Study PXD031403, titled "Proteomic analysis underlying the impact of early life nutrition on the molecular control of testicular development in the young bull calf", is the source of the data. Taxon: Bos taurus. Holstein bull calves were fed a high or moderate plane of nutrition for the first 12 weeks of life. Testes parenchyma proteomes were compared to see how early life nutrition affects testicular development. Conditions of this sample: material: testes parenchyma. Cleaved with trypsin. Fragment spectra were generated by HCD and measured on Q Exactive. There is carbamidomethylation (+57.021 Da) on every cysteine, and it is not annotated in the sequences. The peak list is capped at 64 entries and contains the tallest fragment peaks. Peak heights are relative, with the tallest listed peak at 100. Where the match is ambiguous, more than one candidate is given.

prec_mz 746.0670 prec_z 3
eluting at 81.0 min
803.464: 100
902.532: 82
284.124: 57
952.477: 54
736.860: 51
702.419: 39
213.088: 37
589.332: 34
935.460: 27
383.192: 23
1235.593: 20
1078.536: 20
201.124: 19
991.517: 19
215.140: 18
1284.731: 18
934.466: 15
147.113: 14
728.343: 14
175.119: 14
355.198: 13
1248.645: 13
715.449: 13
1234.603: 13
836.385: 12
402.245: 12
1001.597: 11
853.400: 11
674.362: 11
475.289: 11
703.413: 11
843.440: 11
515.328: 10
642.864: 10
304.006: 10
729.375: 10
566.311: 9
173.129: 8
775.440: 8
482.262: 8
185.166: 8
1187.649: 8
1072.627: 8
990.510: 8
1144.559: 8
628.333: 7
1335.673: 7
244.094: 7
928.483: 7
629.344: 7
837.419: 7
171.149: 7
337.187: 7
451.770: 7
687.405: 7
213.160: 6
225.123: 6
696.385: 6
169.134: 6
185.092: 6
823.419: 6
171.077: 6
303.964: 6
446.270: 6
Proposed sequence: VLNGPEGEGVPDAVVTLNSQIK
Confidence: 99%
Chemical formula: C97H162N26O34
Theoretical neutral mass: 2235.1747 Da
Precursor mass error: +2.0 ppm
Explained intensity: 61%
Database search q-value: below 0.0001
Protein: Uncharacterized protein (LOC515570, F1MF76)
Protein's organism: Bos taurus
Residues whose order the peaks leave open: V1-L2, N3-G9, P11-D12, S19-I21
Interpreted peaks:
ion	m/z
y7	803.464
y8	902.532
int(GPE)	284.124
b10	952.477
y6	702.419
int(PD)	213.088
y5	589.332
int(EGVP)	383.192
b13	1235.593
int(VT)	201.124
int(TL)	215.140
y12	1284.731
b10-18	934.466
y1	147.113
b9-17	836.385
y9	1001.597
b9	853.400
y4	475.289
y12(2+)	642.864
int(VT-28)	173.129
int(PDAVV)	482.262
a2	185.166
y10	1072.627
int(GEG)	244.094
y8(2+)	451.770
b2	213.160
int(PD-28)	185.092